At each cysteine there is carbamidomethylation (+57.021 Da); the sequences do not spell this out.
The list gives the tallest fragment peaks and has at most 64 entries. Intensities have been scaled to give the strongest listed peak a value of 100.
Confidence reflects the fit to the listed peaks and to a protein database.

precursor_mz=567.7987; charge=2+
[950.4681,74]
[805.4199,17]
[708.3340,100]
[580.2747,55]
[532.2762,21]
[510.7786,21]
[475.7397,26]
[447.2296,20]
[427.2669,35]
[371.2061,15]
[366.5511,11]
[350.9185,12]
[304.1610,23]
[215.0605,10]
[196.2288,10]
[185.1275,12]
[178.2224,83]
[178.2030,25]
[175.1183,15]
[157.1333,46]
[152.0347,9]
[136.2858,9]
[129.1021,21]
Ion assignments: 157.1333: a2; 175.1183: y1; 185.1275: b2; 304.1610: y2; 371.2061: K[+114.0429]Q internal; 427.2669: b3; 475.7397: y6++; 532.2762: y7++; 580.2747: y4; 708.3340: y5; 950.4681: y6
Interpretation: ALK[+114.0429]QFEER
Probability: 0.99
Mods: a diglycine remnant of ubiquitin on K3
From protein: Lysosomal cobalamin transport escort protein LMBD1 (LMBRD1, Q9NUN5)
Protein positions: 268-275

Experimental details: The sample was prepared from Homo sapiens. Conditions of this sample: strain: HEK293T; material: cells; genotype: mysterin RING finger mutant (H4014N) overexpression; extract: K-ε-GG ubiquitin remnant peptide enrichment. Cleaved with trypsin. Peptides were fragmented with HCD and the spectra were recorded on Orbitrap Fusion Lumos.